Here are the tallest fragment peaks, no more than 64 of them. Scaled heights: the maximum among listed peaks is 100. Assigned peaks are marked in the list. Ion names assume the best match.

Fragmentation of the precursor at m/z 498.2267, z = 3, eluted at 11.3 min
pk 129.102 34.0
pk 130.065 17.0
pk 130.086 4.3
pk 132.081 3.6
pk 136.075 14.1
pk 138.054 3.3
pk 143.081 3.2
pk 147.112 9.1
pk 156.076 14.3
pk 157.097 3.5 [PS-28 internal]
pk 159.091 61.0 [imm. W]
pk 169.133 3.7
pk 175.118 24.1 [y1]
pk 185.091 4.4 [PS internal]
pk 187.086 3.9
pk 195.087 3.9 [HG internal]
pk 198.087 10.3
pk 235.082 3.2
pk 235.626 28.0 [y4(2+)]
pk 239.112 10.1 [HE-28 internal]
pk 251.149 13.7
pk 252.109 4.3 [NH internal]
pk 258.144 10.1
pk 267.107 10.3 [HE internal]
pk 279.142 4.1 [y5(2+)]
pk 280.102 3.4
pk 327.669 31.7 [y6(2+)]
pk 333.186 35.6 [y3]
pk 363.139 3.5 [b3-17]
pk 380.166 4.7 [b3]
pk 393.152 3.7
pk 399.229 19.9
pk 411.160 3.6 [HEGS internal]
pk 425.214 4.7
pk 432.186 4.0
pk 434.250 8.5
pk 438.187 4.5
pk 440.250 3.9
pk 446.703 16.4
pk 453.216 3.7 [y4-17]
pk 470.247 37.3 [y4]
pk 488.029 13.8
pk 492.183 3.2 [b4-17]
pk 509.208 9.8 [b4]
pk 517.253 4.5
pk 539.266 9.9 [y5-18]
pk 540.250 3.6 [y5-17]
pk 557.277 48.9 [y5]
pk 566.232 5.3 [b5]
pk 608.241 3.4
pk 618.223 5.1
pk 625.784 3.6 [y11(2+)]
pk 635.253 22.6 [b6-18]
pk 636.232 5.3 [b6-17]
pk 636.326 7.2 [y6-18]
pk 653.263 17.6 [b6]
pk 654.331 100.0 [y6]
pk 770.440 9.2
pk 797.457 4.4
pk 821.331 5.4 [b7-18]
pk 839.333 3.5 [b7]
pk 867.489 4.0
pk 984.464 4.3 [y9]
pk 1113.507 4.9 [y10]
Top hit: (+57.02)-ANHEGSWPSHGTR [75%]

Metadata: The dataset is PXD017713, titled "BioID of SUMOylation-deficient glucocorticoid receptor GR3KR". Organism of origin: Homo sapiens. Conditions of this sample: strain: Flp-In 293 T-REx; material: cells; genotype: BirA*-GR3KR SUMOylation-deficient glucocorticoid receptor (K277,293,703R), tetracycline-inducible; treatment: dexamethasone; time: 6 h; extract: Strep-Tactin biotin pull-down. Cleavage enzyme: trypsin. For these measurements the instrument was LTQ Orbitrap Elite and fragmentation was done by HCD.